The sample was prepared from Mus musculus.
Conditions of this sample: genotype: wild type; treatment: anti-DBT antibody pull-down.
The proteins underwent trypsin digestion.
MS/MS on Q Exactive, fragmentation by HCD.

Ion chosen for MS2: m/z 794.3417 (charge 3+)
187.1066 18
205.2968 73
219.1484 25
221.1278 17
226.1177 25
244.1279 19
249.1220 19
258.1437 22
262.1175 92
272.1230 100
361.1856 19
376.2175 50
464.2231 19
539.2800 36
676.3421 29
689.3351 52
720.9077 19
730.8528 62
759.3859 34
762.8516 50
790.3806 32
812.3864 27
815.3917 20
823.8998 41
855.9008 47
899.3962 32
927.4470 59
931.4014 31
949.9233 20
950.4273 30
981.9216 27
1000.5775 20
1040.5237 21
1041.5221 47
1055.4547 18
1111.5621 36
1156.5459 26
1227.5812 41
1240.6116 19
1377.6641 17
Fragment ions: {"376.2175": "y3 +TQK", "539.2800": "y4 +Y", "676.3421": "y5 +H", "790.3806": "y6 +N", "927.4470": "y7 +H", "464.2231": "y7^2", "1040.5237": "y8 +L", "1111.5621": "y9 +A", "1240.6116": "y10 +E", "1377.6641": "y11 +H", "689.3351": "y11^2", "762.8516": "y12^2 +M(+15.99)", "812.3864": "y13^2 +V", "855.9008": "y14^2 +S", "931.4014": "y15^2 +C(+47.98)", "981.9216": "y16^2 +T", "1055.4547": "y17^2 +F", "272.1230": "b3 +GDV", "258.1437": "y2-NH3", "730.8528": "y12-CH4SO^2", "823.8998": "y14-CH4SO^2", "899.3962": "y15-CH4SO^2", "949.9233": "y16-CH4SO^2", "244.1279": "a3", "187.1066": "internal SV", "221.1278": "internal FT-CO", "249.1220": "internal FT", "950.4273": "y16-CH4SO^2+i"}
Leading candidate: GDVFTC(+47.98)SVM(+15.99)HEALHNHYTQK, probability 90%
PTMs: trioxidation on C6 and oxidation on M9; Formula: C100H149N29O35S2; Observed mass: 2380.003 Da